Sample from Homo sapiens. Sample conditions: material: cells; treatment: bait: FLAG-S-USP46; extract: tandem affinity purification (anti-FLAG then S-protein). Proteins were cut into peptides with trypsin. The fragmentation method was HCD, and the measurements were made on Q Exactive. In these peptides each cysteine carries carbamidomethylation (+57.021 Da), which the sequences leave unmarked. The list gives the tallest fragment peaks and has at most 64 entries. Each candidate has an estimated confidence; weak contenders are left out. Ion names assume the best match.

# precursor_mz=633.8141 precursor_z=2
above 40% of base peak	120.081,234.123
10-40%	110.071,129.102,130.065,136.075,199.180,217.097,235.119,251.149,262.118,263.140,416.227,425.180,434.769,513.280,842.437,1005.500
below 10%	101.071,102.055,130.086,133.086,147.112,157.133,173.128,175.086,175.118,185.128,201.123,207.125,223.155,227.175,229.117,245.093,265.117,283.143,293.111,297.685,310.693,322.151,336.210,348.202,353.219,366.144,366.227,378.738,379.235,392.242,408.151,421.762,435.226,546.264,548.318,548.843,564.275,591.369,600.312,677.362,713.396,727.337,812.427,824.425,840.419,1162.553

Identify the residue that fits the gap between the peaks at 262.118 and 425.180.
Observed difference: 163.062. Matching residue: tyrosine (Y). Residue mass: 163.063.

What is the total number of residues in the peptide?
It contains 10 residues.

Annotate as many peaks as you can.
- imm E, 102.055
- imm H, 110.071
- imm F, 120.081
- imm Y, 136.075
- int(LS-CO), 173.128
- int(LS), 201.123
- int(PH-CO), 207.125
- int(HI-CO), 223.155
- a2+, 234.123
- int(PH), 235.119
- b2-NH3+, 245.093
- int(HI), 251.149
- b2+, 262.118
- int(YE-CO), 265.117
- int(YE), 293.111
- int(SPH), 322.151
- int(PHI), 348.202
- b3-NH3+, 408.151
- y3+, 416.227
- b3+, 425.180
- y4+, 513.280
- y5+, 600.312
- y6+, 713.396
- y7-H2O+, 824.425
- y7+, 842.437
- y8+, 1005.500

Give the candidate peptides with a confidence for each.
{"NFYELSPHIF": "firm, 99%"}